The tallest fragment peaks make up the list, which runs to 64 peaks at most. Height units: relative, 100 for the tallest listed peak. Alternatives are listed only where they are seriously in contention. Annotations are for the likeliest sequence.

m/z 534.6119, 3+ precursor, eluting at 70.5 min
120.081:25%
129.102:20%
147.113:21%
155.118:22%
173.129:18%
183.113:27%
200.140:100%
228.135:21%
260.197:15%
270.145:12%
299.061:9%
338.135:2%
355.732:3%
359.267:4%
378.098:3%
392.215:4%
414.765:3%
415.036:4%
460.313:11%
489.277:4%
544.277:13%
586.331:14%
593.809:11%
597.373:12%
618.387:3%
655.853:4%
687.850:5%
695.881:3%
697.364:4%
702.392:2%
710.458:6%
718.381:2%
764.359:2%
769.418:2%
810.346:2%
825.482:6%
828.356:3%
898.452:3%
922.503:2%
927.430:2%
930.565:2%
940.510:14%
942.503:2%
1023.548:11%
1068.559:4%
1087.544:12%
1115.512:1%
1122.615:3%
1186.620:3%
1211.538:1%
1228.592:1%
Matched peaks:
147.113  y1
260.197  y2
359.267  y3
460.313  y4
597.373  y5
710.458  y6
355.732  y6^2+
825.482  y7
940.510  y8
1087.544  y9
544.277  y9^2+
1186.620  y10
593.809  y10^2+
687.850  y12^2+
228.135  b2
129.102  y1-18
922.503  y8-18
1023.548  y9-64
1122.615  y10-64
655.853  y12-64^2+
200.140  a2
378.098  internal M(+15.99)DD
Proposed peptides:
1. NLSTVM(+15.99)DDIHTVLK 99%
Monoisotopic mass: 1600.8131 Da
Share of listed intensity explained: 62%
Backbone bonds with an ion: 11 of 13
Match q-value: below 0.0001
Protein's organism: Mus musculus
Order not fixed by the main ion series: N1-L2, S3-T4

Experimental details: Organism: Mus musculus. Experimental condition: material: nuclear extract; extract: GFP-trap immunoprecipitate. The digest was prepared with trypsin. Precursors were fragmented using HCD; instrument: Q Exactive HF-X.